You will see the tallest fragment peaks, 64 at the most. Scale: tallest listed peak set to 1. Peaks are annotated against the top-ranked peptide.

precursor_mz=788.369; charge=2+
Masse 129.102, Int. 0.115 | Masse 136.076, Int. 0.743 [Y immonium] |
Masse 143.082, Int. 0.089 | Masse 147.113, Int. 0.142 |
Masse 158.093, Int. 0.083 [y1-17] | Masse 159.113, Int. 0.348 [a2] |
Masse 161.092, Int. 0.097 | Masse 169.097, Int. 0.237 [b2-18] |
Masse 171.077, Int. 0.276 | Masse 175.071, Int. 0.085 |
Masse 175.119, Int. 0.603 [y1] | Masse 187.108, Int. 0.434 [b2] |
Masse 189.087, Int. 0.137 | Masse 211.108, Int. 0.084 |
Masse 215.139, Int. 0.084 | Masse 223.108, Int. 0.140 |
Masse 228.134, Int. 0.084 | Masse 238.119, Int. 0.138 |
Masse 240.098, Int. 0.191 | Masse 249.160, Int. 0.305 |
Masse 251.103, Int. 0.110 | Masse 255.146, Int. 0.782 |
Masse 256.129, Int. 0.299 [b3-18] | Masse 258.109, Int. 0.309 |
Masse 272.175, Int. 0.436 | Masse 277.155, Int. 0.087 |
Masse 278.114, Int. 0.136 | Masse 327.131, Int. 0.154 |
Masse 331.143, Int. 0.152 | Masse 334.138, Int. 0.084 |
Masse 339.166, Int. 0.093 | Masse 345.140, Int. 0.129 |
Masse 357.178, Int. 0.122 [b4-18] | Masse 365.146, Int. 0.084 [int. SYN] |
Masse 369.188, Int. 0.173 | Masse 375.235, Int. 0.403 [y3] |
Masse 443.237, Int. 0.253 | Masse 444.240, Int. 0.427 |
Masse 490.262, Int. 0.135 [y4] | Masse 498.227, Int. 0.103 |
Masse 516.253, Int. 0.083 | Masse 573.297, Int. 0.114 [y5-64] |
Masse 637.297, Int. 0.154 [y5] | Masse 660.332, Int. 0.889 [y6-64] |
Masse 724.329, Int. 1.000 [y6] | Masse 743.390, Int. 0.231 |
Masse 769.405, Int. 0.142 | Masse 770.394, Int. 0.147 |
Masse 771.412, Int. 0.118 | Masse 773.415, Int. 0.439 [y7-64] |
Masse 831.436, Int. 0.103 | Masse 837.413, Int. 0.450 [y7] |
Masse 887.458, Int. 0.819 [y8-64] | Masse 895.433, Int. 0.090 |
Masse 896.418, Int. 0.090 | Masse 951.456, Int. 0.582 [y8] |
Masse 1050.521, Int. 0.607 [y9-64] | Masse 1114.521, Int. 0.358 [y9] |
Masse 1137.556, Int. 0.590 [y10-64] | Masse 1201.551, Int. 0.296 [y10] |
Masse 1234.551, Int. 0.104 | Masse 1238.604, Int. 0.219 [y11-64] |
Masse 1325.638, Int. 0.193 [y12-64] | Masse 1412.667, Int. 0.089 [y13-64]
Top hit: VSSTSYNISM[Oxidation]DTVR - very strong, 99%
Theoretical neutral mass: 1574.7246 Da | Share of listed intensity explained: 61% | Cleavages seen: 10 of 13

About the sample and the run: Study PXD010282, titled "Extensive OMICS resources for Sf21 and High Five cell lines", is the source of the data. The study's record names Spodoptera frugiperda and Trichoplusia ni. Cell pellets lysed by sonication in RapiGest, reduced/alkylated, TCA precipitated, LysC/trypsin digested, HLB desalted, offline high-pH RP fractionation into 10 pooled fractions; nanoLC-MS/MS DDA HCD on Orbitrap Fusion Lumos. Recorded for this sample: strain: Sf21; material: cells; extract: tryptic peptides, high pH reversed-phase prefractionated; method: MaxQuant Andromeda peak list, HCD FTMS. The digestion used trypsin. Peaks come from MaxQuant's processed lists, in which most multiply charged fragments are given as 1+.